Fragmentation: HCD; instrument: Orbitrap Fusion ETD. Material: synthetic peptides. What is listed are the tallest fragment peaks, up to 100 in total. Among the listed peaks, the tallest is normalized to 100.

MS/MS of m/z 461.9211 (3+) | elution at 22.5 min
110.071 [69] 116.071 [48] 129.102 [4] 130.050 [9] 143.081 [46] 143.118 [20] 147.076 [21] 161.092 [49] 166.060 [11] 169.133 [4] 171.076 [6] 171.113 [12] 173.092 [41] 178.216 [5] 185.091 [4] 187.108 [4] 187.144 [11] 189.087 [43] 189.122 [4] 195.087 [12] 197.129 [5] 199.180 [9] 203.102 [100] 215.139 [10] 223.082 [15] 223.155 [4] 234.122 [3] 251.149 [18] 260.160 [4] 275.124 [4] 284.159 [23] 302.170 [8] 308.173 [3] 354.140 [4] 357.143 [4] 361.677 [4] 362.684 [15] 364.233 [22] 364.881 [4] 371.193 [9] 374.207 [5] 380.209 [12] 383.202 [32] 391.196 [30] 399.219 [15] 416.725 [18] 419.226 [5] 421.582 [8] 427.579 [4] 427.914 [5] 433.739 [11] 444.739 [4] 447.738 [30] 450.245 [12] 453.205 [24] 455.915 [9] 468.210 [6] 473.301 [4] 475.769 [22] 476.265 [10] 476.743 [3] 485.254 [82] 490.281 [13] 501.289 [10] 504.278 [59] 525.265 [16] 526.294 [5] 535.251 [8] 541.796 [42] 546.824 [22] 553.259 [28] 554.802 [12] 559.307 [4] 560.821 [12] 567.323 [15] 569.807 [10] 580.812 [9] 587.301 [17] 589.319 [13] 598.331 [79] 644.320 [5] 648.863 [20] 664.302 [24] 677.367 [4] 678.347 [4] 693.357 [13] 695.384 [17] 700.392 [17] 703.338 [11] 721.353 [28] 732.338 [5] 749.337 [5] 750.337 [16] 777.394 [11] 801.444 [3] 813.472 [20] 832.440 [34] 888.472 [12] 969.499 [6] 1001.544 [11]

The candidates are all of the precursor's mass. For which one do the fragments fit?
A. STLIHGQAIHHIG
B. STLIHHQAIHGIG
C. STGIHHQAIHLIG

B fits best.

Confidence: 99%
What each peak is: 110.071 -> immonium H; 161.092 -> a2; 171.076 -> b2-H2O; 171.113 -> y2-H2O; 189.087 -> b2; 189.122 -> y2; 284.159 -> b3-H2O; 302.170 -> b3; 308.173 -> internal IHG; 364.233 -> internal LIH; 383.202 -> y4; 416.725 -> y8(2+); 444.739 -> b8(2+); 450.245 -> internal HQAI; 455.915 -> p-H2O(3+); 476.743 -> y9-NH3(2+); 485.254 -> y9(2+); 501.289 -> internal LIHH; 541.796 -> y10(2+); 567.323 -> y6; 569.807 -> b10(2+); 589.319 -> b11-H2O(2+); 648.863 -> y12(2+); 678.347 -> y7-NH3; 695.384 -> y7; 832.440 -> y8; 888.472 -> b8; 969.499 -> y9; 1001.544 -> b9